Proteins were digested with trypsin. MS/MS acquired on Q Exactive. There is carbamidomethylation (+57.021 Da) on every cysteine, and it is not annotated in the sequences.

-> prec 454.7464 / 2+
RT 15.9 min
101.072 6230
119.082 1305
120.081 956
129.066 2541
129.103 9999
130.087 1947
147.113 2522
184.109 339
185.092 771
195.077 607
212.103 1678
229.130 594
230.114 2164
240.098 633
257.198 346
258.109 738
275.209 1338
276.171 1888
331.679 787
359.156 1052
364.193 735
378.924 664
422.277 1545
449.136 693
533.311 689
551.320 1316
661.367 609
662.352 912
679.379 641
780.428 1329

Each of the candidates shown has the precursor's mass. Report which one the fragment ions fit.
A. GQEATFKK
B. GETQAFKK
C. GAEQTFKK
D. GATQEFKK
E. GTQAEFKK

Pick D, GATQEFKK. b and y ions matched: 3 for A, 3 for B, 6 for C, 8 for D and 4 for E.

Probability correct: 0.99
Annotation: y(1) = 147.11; y(2) = 275.21; y(3) = 422.28; y(4) = 551.32; y(5) = 679.38; y(6) = 780.43; b(2) = 129.07; b(3) = 230.11; y(1)-H2O = 129.10; y(1)-NH3 = 130.09; y(2)-H2O = 257.20; y(4)-H2O = 533.31; y(5)-H2O = 661.37; y(5)-NH3 = 662.35; y(5)-NH3++ = 331.68; b(3)-H2O = 212.10; a(2) = 101.07; internal QE-H2O = 240.10; internal QE = 258.11; internal FK = 276.17; internal TQE = 359.16; F immonium = 120.08